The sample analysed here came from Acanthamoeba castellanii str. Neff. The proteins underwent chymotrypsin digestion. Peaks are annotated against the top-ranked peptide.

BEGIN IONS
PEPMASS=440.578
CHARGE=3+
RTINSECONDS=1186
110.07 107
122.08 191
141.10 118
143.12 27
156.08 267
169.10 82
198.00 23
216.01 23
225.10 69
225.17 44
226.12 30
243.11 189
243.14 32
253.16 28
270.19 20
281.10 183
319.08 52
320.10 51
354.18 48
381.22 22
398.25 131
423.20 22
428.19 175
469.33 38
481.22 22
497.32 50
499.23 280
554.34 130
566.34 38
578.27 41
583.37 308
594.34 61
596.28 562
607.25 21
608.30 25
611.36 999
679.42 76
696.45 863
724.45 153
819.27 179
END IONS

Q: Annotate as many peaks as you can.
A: imm(H) (110.07); PA-CO internal (141.10); y1 (156.08); PA internal (169.10); y2-H2O (225.10); PAG internal (226.12); y2 (243.11); b2-NH3 (253.16); b2 (270.19); PAGQ internal (354.18); b3-NH3 (381.22); b3 (398.25); y4 (428.19); a4 (469.33); y5-H2O (481.22); b4 (497.32); y5 (499.23); b5 (554.34); y6-H2O (578.27); a6 (583.37); b6-NH3 (594.34); y6 (596.28); b6 (611.36); a7 (696.45); b7 (724.45)

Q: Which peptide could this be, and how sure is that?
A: RLQVGGIPAGQSH
Estimated probability: 99%
Next best: none in contention